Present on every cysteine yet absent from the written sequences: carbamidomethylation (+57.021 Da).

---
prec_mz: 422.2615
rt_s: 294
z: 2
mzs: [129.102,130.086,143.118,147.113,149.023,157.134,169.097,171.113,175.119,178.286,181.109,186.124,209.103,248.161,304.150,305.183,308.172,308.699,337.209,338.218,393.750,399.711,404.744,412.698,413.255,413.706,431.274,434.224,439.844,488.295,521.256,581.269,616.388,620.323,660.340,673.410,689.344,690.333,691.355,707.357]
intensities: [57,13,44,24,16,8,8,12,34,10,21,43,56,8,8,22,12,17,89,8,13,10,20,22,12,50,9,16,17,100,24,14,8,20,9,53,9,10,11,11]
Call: GLGKGGAKR
Chance of being right: 0.99
Could also be: none
Monoisotopic mass: 842.5086 Da
Precursor mass error: -0.2 ppm
Bonds covered: 6 of 8
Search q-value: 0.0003
Source protein: Histone H4 (H4c1, P62806)
Taxon: Mus musculus
Neutral mass: 842.508 Da
Order taken from the database: G6-K8
Annotated peaks: 143.118: a2, 171.113: b2, 175.119: y1, 186.124: int GK, 308.699: y6++, 337.209: y7++, 338.218: b4-H2O, 393.750: y8++, 413.255: b5, 431.274: y4, 488.295: y5, 616.388: y6, 673.410: y7

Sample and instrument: The sample under study is from Mus musculus. Conditions of this sample: material: chromatoid body from testis; genotype: control (Smg6 floxed, Ngn3-Cre negative); extract: DDX4 immunoprecipitation (chromatoid body isolation). The peptides come from proteins digested with trypsin. Precursors were fragmented using HCD; instrument: LTQ Orbitrap Elite.